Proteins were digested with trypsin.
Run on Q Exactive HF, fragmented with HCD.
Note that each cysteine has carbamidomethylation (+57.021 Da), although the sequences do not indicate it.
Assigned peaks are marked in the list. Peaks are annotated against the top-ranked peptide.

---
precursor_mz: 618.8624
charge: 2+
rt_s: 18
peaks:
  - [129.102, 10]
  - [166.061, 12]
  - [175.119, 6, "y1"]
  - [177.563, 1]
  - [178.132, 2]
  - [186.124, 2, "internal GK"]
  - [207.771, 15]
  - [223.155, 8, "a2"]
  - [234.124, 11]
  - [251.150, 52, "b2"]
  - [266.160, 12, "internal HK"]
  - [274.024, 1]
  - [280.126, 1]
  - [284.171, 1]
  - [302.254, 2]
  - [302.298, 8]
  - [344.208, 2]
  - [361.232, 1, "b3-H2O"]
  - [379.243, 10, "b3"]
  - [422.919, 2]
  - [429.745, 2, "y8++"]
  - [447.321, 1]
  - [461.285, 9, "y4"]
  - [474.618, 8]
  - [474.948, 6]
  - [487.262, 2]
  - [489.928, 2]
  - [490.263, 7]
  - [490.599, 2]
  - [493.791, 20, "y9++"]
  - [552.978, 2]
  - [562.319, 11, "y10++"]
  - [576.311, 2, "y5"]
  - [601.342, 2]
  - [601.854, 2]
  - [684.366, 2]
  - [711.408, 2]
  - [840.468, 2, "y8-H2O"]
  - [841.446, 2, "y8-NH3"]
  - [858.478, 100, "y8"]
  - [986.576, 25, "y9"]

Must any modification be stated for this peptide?
No reportable modification.

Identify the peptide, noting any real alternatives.
  LHKPGKDASKR (almost certain, 99%)

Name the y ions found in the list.
y1, y4, y5, y8, y9 and y10.

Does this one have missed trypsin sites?
Yes; the enzyme missed 2, after K6 and K10.

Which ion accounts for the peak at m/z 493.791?
The ion y9++ accounts for m/z 493.791: the last 9 residues (KPGKDASKR), charge 2+.